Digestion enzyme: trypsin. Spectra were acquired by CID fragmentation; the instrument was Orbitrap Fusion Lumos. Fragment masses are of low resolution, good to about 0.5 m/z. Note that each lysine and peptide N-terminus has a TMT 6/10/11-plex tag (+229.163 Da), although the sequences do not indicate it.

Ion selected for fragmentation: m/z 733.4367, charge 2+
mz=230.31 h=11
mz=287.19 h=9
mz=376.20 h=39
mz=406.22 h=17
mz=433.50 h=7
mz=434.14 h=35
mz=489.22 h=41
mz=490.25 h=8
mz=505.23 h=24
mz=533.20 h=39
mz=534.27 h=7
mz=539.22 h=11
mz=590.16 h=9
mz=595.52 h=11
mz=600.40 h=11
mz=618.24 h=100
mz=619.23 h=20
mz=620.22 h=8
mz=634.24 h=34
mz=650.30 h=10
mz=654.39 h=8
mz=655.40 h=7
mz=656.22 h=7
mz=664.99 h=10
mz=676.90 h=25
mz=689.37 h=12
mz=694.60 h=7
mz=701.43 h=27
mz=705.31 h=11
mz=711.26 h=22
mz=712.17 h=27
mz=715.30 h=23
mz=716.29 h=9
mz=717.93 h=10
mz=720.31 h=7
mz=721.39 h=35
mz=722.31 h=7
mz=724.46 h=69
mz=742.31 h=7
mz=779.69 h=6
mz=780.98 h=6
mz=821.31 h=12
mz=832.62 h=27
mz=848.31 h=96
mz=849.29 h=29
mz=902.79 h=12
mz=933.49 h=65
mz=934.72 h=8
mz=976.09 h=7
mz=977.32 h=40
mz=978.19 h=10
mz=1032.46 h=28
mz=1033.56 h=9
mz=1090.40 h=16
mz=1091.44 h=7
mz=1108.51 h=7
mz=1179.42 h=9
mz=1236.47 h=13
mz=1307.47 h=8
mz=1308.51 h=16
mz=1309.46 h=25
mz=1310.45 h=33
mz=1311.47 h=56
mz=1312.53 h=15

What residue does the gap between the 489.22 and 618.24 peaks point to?
Here the gap is 129.02, a match for glutamate (E) with its residue mass of 129.04.

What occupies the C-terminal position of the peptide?
Lysine, K.

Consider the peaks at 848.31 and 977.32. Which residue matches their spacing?
Taking the difference yields 129.01, in agreement with glutamate (E), residue mass 129.04.

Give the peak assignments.
376.20  y1
489.22  y2
618.24  y3
933.49  y6
1032.46  y7
1179.42  y8
590.16  y8++
287.19  b1
434.14  b2
533.20  b3
634.24  b4
848.31  b6
977.32  b7
1090.40  b8
406.22  a2
505.23  a3
705.31  a5
715.30  b5-H2O or y4-H2O
724.46  precursor-H2O++
490.25  y2 isotope
534.27  b3 isotope
619.23  y3 isotope
849.29  b6 isotope
978.19  b7 isotope
1033.56  y7 isotope
1091.44  b8 isotope

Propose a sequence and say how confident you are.
- GFVTVDELK: secure, 99%

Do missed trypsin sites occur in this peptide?
No missed cleavages.

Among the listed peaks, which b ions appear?
b1, b2, b3, b4, b6, b7 and b8.

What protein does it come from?
Calumenin (CALU, O43852), residues 86 to 94.

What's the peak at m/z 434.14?
m/z 434.14 is labelled b2, which refers to the first 2 residues (GF), charge 1+.